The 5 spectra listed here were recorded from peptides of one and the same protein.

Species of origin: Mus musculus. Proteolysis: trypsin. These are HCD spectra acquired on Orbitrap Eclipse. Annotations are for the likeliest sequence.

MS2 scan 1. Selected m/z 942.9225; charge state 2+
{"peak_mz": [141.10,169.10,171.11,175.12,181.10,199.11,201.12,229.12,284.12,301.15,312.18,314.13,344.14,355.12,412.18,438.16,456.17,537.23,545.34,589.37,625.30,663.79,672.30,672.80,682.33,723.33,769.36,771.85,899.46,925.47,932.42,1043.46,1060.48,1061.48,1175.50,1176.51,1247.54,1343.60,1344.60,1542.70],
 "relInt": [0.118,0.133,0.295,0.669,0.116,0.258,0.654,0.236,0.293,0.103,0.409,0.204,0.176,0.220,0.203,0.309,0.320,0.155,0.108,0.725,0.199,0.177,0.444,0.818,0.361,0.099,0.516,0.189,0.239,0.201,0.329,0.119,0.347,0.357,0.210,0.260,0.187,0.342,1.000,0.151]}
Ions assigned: 175.12 is y1, 312.18 is y2, 625.30 is y5, 682.33 is y6, 769.36 is y7, 932.42 is y8, 1060.48 is y9, 1175.50 is y10, 1343.60 is y12, 672.30 is y12^2, 229.12 is b2, 344.14 is b3, 1043.46 is y9-NH3, 663.79 is y12-NH3^2, 201.12 is a2, 141.10 is internal PA-CO, 169.10 is internal PA, 171.11 is internal PT-CO, 181.10 is internal PT-H2O, 199.11 is internal PT, 284.12 is internal PAD, 314.13 is internal DPT, 412.18 is internal PADQ, 1061.48 is y9 iso1, 1176.51 is y10 iso1
Leading candidate: DLDPTPADQYSGPSEHR
How sure: confident

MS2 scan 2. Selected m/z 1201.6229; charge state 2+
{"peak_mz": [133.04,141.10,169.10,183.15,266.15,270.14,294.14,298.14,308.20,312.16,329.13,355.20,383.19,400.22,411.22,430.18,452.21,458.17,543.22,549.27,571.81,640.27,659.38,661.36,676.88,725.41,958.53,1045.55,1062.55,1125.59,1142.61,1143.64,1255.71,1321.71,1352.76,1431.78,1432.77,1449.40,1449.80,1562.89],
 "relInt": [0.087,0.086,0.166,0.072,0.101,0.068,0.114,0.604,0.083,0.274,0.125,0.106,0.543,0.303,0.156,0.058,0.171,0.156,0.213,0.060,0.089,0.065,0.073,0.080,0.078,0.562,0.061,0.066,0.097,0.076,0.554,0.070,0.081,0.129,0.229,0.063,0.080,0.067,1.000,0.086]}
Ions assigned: 659.38 is y5, 958.53 is y8, 1045.55 is y9, 1142.61 is y10, 1255.71 is y11, 1352.76 is y12, 676.88 is y12^2, 1449.80 is y13, 725.41 is y13^2, 1562.89 is y14, 312.16 is b3, 383.19 is b4, 543.22 is b5, 640.27 is b6, 1125.59 is y10-NH3, 1431.78 is y13-H2O, 1432.77 is y13-NH3, 294.14 is b3-H2O, 355.20 is a4, 141.10 is internal PA-CO, 169.10 is internal PA, 298.14 is internal PAE, 308.20 is internal LPP, 329.13 is internal AC(cam)P, 411.22 is internal PAEL, 458.17 is internal C(cam)PAE, 133.04 is imm(C(cam))
Leading candidate: (pyro)-QSLAC(cam)PAELPPLPSGLERDQIK
How sure: confident

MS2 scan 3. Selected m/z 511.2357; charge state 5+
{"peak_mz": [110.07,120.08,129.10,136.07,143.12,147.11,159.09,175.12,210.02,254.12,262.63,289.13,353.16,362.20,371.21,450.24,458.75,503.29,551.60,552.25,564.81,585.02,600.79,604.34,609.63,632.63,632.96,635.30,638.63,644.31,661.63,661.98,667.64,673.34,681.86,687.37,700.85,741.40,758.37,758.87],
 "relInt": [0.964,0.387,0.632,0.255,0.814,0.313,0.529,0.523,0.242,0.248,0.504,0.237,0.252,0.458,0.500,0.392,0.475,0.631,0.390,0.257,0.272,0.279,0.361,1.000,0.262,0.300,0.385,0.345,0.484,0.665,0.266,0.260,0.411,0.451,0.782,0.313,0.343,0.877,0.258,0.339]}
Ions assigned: 175.12 is y1, 503.29 is y4, 604.34 is y5, 741.40 is y6, 371.21 is y6^2, 600.79 is y10^2, 644.31 is y11^2, 700.85 is y12^2, 758.37 is y13^2, 551.60 is y14^3, 609.63 is y16^3, 638.63 is y17^3, 667.64 is y18^3, 353.16 is b3, 552.25 is b5, 362.20 is y6-H2O^2, 635.30 is y11-H2O^2, 110.07 is imm(H), 159.09 is imm(W), 758.87 is y13^2 iso1
Leading candidate: SQHQASSSSHDLSGSWEHTSLQR
How sure: confident

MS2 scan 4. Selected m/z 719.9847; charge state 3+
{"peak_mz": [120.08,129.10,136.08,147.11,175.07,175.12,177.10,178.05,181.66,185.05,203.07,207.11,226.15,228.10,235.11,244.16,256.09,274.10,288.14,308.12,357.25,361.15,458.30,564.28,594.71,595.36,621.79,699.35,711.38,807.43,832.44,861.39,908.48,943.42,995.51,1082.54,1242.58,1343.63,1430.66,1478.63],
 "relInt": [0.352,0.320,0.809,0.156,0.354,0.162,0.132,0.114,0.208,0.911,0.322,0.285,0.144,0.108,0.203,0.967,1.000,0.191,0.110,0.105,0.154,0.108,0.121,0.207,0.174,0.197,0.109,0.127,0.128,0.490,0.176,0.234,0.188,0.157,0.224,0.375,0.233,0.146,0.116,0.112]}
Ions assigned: 147.11 is y1, 244.16 is y2, 357.25 is y3, 458.30 is y4, 595.36 is y5, 807.43 is y7, 908.48 is y8, 995.51 is y9, 1082.54 is y10, 1242.58 is y11, 621.79 is y11^2, 1343.63 is y12, 1430.66 is y13, 861.39 is y16^2, 203.07 is b2, 274.10 is b3, 129.10 is y1-H2O, 226.15 is y2-H2O, 185.05 is b2-H2O, 256.09 is b3-H2O, 175.07 is a2, 207.11 is internal AY-CO, 235.11 is internal AY, 308.12 is internal YGS, 564.28 is internal PDHTL, 120.08 is imm(F), 136.08 is imm(Y)
Leading candidate: DSAYGSFSTC(cam)SSTPDHTLPK
How sure: confident

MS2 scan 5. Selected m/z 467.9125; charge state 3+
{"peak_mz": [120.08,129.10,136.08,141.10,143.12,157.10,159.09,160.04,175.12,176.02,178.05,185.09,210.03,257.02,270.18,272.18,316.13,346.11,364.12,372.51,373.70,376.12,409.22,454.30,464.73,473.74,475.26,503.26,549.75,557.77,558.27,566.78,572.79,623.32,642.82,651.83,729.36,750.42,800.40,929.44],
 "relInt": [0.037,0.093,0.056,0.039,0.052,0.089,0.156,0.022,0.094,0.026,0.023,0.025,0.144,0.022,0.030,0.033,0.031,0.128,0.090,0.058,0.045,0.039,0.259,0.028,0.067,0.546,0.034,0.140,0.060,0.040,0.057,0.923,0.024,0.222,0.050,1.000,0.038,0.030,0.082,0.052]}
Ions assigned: 175.12 is y1, 503.26 is y5, 373.70 is y7^2, 409.22 is y8^2, 473.74 is y9^2, 566.78 is y10^2, 623.32 is y11^2, 651.83 is y12^2, 157.10 is b2, 270.18 is b3, 729.36 is y7-NH3, 800.40 is y8-NH3, 929.44 is y9-NH3, 464.73 is y9-H2O^2, 557.77 is y10-H2O^2, 558.27 is y10-NH3^2, 642.82 is y12-H2O^2, 129.10 is a2, 316.13 is internal WE, 159.09 is imm(W)
Leading candidate: VGLWEASRPGSSR
How sure: confident

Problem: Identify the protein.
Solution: Protein Shroom2 (Shroom2, A2ALU4).

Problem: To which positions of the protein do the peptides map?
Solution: SQHQASSSSHDLSGSWEHTSLQR (145-167), DSAYGSFSTCSSTPDHTLPK (212-231), VGLWEASRPGSSR (244-256), DLDPTPADQYSGPSEHR (722-738), QSLACPAELPPLPSGLERDQIK (1097-1118).

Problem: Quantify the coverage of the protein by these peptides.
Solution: The protein has 1481 residues and they cover 95 of them (6%).